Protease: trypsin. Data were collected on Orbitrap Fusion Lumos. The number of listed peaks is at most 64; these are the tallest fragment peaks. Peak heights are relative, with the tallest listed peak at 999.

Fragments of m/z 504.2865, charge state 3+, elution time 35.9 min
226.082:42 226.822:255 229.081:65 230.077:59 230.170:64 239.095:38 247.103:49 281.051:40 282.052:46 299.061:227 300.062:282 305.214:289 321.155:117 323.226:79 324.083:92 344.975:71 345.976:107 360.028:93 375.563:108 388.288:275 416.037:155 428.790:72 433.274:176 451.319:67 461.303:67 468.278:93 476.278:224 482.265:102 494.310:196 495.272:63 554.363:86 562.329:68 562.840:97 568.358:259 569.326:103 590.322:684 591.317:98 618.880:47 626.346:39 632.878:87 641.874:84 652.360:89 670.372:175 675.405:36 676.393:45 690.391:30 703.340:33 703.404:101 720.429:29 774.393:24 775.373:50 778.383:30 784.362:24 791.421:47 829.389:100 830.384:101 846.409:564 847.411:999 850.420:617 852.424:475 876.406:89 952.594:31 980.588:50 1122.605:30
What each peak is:
| m/z | ion |
|---|---|
| 247.103 | y2 |
| 476.278 | b2 |
| 590.322 | b3 |
| 703.404 | b4 |
| 568.358 | b5^2 |
| 632.878 | b6^2 |
| 230.077 | y2-17 |
| 791.421 | y4-17 |
| 562.329 | a3 |
| 675.405 | a4 |
| 305.214 | cleaved tag |
Best hit: [+304.2071]-GNNLK[+304.2071]ENN [strong]
Theoretical neutral mass: 1509.8397 Da
Error: -1.3 ppm
Bonds covered: 5 of 7
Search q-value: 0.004